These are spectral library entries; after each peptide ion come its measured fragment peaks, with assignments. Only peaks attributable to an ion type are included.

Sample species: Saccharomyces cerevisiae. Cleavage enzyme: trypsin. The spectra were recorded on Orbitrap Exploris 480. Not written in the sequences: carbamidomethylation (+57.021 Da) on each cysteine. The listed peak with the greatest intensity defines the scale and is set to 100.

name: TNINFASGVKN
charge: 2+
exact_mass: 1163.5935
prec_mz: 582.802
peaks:
120.081 11% Imm-F
199.072 9% b2-NH3
216.098 100% b2
261.156 33% y2
329.183 9% b3
417.246 10% y4
504.277 17% y5
573.270 8% b5-NH3
575.318 16% y6
722.386 16% y7
836.424 40% y8
949.512 18% y9
//
Conf.: high, 99%

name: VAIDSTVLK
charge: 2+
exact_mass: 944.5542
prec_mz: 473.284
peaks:
129.102 7% y1-H2O
130.086 4% y1-NH3
143.118 100% a2
147.113 14% y1
157.134 18% AI-CO internal
171.113 63% b2
185.129 4% AI internal
201.124 5% TV internal
213.160 3% VL internal
229.119 7% ID internal
242.187 4% y2-H2O
260.197 26% y2
270.145 6% STV-H2O internal
286.103 10% DST-H2O internal
288.156 3% STV internal
300.155 4% AID internal
304.114 5% DST internal
359.266 10% y3
388.232 3% y7^2
403.182 15% DSTV internal
417.196 5% IDST internal
460.310 5% y4
547.345 33% y5
569.293 8% b6-H2O
587.306 5% b6
644.361 4% y6-H2O
662.372 81% y6
757.444 3% y7-H2O
775.456 86% y7
846.493 62% y8
//
Conf.: high, 99%

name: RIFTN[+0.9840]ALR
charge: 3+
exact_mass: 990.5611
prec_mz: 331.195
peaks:
112.087 8% Imm-R-NH3
120.081 100% Imm-F
157.108 15% y1-H2O
158.093 7% y1-NH3
175.119 34% y1
242.198 31% a2
253.164 3% b2-NH3
270.192 61% b2
271.175 4% y2-NH3
288.203 32% y2
308.167 4% b5-H2O^2
342.213 3% y3-NH3
359.240 46% y3
389.266 26% a3
417.261 43% b3
456.256 5% y4-H2O
457.240 9% y4-NH3
474.267 49% y4
500.302 5% b4-H2O
557.306 5% y5-H2O
575.316 10% y5
633.337 9% b5
//
Conf.: high, 99%

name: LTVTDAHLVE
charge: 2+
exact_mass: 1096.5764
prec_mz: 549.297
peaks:
110.071 47% Imm-H
148.061 23% y1
187.144 100% a2
197.129 55% b2-H2O
215.139 75% b2
296.198 20% b3-H2O
322.190 16% AHL internal
425.177 38% TDAH internal
437.216 16% DAHL internal
497.270 20% y4
738.377 27% b7
784.385 43% y7
883.452 33% y8
//
Conf.: high, 99%